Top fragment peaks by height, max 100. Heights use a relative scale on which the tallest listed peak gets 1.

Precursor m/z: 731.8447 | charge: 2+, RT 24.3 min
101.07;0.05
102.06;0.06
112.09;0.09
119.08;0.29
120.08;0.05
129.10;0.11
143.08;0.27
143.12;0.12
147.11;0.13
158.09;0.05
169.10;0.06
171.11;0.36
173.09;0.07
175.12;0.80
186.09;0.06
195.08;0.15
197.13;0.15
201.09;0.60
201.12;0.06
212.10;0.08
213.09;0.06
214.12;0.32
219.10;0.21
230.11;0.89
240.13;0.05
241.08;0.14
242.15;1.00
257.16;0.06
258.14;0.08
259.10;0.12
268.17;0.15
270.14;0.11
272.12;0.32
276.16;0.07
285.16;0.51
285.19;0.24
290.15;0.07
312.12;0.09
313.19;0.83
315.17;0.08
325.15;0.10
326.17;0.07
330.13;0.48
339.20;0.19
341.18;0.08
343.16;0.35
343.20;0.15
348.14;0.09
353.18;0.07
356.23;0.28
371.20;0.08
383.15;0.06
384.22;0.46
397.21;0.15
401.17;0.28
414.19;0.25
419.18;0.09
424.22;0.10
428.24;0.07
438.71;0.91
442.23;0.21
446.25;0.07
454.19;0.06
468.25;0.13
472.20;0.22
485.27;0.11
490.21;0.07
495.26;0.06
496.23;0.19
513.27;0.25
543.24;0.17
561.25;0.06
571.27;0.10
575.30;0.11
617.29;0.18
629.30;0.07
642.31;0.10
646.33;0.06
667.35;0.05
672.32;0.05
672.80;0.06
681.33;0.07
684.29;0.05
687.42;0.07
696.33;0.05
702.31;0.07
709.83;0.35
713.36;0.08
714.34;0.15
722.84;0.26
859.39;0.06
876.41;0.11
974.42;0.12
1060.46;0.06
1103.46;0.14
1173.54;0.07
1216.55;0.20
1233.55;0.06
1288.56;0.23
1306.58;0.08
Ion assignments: immonium Q = 101.07, immonium E = 102.06, immonium R-NH3 = 112.09, y(1)-NH3 = 158.09, y(1) = 175.12, b(2)-H2O = 212.10, b(2)-NH3 = 213.09, b(2) = 230.11, y(2) = 290.15, int EAE-H2O = 312.12, b(3)-NH3 = 326.17, int EAE = 330.13, b(3) = 343.20, int QLE-H2O = 353.18, int QLE = 371.20, y(3)-H2O = 428.24, y(7)++ = 438.71, y(3) = 446.25, y(8)++ = 496.23, y(10)++ = 617.29, y(5)-NH3 = 629.30, y(5) = 646.33, y(11)-H2O++ = 672.32, y(11)-NH3++ = 672.80, parent-H2O++ = 722.84, y(7)-NH3 = 859.39, y(7) = 876.41, y(8)-NH3 = 974.42, y(9)-NH3 = 1103.46, b(10) = 1173.54, y(10)-NH3 = 1216.55, b(11) = 1288.56
First choice: TQLEDTEAERDR - confident, 99%
Mass error: +3.6 ppm
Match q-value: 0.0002
From protein: Non-muscle myosin heavy chain II (nmy-2, Q22869)
Protein positions: 1891-1902
Protein's organism: Caenorhabditis elegans
Neutral mass: 1461.675 Da

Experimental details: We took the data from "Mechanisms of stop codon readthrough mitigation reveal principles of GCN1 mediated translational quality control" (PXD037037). The study's record names Caenorhabditis elegans and Homo sapiens. Digestion was done with trypsin. Fragmentation: HCD; instrument: Q Exactive HF.